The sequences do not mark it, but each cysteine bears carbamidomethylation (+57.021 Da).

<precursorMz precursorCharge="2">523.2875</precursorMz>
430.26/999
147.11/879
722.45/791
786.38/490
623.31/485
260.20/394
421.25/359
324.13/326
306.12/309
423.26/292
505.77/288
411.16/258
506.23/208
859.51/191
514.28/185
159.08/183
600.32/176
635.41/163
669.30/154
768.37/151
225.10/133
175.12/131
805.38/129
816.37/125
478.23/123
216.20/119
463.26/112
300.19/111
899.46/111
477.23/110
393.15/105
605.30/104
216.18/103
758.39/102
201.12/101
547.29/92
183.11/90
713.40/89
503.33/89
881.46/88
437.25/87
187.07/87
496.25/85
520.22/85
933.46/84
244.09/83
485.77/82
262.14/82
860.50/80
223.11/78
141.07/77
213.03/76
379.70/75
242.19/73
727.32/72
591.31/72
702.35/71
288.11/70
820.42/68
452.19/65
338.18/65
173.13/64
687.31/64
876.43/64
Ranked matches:
- GEHSIVYLK - 0.99
Modifications: none | Calculated mass: 1044.5604 Da | Share of listed intensity explained: 73% | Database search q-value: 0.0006 | Protein: Peptidyl-prolyl cis-trans isomerase FKBP4 (FKBP4, Q9TRY0) | Protein positions: 214-222 | Stretches of unproven order: G1-E2, I5-V6
Annotation:
y1	147.11
a2	159.08
internal SI-CO	173.13
internal SI-H2O	183.11
b2	187.07
internal SI	201.12
internal HS	225.10
y2-H2O	242.19
y2	260.20
internal SIV	300.19
b3-H2O	306.12
b3	324.13
internal HSI	338.18
b4-H2O	393.15
b4	411.16
y7-H2O^2	421.25
y3	423.26
y7^2	430.26
internal HSIV	437.25
internal SIVY	463.26
y8-H2O^2	485.77
b5-H2O	506.23
prec-H2O^2	514.28
b6-H2O	605.30
b6	623.31
y5	635.41
y6	722.45
a7	758.39
b7-H2O	768.37
b7	786.38
y7	859.51
b8-H2O	881.46
b8	899.46

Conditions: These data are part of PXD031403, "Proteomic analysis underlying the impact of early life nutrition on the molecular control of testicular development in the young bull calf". Biological source: Bos taurus. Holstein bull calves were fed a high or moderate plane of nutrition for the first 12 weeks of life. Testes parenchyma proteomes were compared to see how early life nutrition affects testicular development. Experimental condition: material: testes parenchyma. Enzyme used for proteolysis: trypsin. How were the spectra acquired? On Q Exactive, using HCD.